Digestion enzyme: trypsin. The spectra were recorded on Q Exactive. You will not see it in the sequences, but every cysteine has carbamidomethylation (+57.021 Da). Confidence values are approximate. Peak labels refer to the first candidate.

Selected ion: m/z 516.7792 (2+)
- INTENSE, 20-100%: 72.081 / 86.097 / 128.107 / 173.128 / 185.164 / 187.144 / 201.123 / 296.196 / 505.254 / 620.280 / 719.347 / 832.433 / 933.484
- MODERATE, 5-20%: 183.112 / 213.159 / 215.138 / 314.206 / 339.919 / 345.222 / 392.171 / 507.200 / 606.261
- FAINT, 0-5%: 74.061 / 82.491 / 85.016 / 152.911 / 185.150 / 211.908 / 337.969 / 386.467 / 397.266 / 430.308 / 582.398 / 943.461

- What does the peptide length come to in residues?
  9 residues.

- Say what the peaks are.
  V immonium (72.08) | T immonium (74.06) | L/I immonium (86.10) | a(2) (173.13) | b(2)-H2O (183.11) | int. IV-CO (185.16) | int. TI-CO (187.14) | b(2) (201.12) | int. IV (213.16) | int. TI (215.14) | b(3)-H2O (296.20) | b(3) (314.21) | y(3) (345.22) | y(4) (505.25) | y(5) (620.28) | y(6) (719.35) | y(7) (832.43) | y(8) (933.48)

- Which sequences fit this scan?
  * VTIVDCGRL (confident, 99%)

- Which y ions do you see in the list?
  y3, y4, y5, y6, y7 and y8.

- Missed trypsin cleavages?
  1: after R8.